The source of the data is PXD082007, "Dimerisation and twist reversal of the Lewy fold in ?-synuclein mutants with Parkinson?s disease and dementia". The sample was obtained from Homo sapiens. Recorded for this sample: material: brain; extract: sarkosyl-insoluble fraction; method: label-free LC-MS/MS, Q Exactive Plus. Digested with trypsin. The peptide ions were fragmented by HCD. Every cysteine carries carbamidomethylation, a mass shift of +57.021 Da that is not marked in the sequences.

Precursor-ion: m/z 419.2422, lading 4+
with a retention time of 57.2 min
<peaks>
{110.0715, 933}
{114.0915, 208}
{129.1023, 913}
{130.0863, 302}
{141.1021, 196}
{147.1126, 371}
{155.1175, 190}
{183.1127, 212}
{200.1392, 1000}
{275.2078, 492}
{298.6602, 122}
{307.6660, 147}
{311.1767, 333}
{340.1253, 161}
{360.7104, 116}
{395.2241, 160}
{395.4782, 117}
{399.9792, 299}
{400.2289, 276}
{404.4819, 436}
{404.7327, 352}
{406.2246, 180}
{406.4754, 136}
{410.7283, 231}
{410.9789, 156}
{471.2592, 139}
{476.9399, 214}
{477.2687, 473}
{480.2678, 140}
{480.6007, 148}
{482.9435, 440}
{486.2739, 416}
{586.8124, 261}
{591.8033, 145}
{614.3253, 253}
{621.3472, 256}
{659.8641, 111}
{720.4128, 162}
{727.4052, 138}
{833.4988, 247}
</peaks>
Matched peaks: y1 = 147.1126, y2 = 275.2078, y4 = 477.2687, y5 = 614.3253, y5++ = 307.6660, y6 = 727.4052, y8++ = 471.2592, y12+++ = 482.9435, y1-H2O = 129.1023, y1-NH3 = 130.0863, y5-H2O++ = 298.6602, y7-H2O++ = 404.7327, a2 = 200.1392, HSD internal = 340.1253, H immonium = 110.0715
Top hit: NIVRLHDVLHSDKK, probability 99%
PTMs: none | Chemical formula: C73H124N24O21 | Precursor error: +1.4 ppm | Bonds covered: 7 of 13 | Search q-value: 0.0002 | Protein's organism: Homo sapiens | Order taken from the database: N1-I2, V3-H6, D7-V8, S11-D12